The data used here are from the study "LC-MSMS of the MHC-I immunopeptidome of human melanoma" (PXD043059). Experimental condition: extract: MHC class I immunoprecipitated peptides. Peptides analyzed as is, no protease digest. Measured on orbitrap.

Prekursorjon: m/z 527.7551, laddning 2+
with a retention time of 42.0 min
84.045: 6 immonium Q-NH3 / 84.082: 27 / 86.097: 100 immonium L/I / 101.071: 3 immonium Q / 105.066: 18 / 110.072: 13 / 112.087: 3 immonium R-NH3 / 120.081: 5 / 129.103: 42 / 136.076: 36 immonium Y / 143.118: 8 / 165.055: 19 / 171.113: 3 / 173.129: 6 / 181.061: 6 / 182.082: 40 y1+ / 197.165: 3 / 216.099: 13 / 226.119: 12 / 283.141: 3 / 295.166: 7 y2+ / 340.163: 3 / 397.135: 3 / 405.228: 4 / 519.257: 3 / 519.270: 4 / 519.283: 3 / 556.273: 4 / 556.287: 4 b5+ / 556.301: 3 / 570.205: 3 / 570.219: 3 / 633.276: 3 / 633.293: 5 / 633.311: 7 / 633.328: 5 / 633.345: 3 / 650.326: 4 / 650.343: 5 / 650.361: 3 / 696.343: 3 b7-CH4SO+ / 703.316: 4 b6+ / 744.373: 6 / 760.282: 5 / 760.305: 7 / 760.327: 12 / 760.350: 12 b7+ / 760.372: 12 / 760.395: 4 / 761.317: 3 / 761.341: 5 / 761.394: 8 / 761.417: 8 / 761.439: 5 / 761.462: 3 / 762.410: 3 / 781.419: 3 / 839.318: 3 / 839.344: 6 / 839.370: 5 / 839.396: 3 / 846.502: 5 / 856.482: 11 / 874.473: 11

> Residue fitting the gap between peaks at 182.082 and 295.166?
It works out to 113.084, which fits leucine or isoleucine (L/I) (residue mass 113.084).

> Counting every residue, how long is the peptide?
A total of 9 residues.

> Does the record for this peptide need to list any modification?
Yes, the peptide bears oxidation on M6.

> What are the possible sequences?
1) RVQDGM[+15.9949]GLY: 0.90
2) M[+15.9949]HTIGFGIY: 0.05

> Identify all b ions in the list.
b5, b6 and b7.

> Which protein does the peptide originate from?
PR domain zinc finger protein 5 (PRDM5, Q9NQX1), residues 16 to 24.

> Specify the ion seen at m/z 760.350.
m/z 760.350: b7+, the first 7 residues (RVQDGMG), charge 1+.

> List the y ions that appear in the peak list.
y1 and y2.